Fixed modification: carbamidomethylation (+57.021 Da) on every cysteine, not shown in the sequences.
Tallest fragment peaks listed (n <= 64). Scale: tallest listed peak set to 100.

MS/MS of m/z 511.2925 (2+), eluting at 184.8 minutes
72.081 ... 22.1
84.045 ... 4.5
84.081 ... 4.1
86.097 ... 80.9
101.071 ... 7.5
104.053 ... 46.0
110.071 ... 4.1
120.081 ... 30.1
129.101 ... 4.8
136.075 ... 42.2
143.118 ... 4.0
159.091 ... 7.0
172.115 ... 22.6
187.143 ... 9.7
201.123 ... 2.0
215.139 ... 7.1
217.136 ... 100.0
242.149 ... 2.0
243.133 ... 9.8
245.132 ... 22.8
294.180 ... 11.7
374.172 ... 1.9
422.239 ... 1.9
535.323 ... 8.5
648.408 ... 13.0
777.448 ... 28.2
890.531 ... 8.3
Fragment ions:
- a2, 217.136
- imm(L/I), 86.097
- imm(M), 104.053
- imm(F), 120.081
- y6, 777.448
- b2, 245.132
- y5, 648.408
- y2, 294.180
- LE internal, 243.133
- y4, 535.323
- y7, 890.531
- imm(Q), 101.071
- LE-28 internal, 215.139
- y1-18, 129.101
- imm(E-18), 84.045
- imm(K-17), 84.081
- LQ internal, 242.149
- b3, 374.172
- y3, 422.239
Match: MLEILQFK
ID confidence: confident, 99%
Mods: none
Monoisotopic mass: 1020.5678 Da
Error: +2.6 ppm
Intensity explained: 78%
Protein: Pyrroloquinoline-quinone synthase (pqqC, Q88QV6)
Residues: 207-214
Organism: Pseudomonas putida
Observed mass: 1020.570 Da

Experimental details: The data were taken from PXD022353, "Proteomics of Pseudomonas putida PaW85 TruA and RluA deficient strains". Biological source: Pseudomonas putida KT2440. Experimental condition: strain: PaW85 (KT2440 isogenic); material: whole cells; genotype: rluA deletion; medium: M9 glucose + casamino acids; time: mid-log phase. Peptides were produced with trypsin as the protease. Recorded on LTQ Orbitrap XL.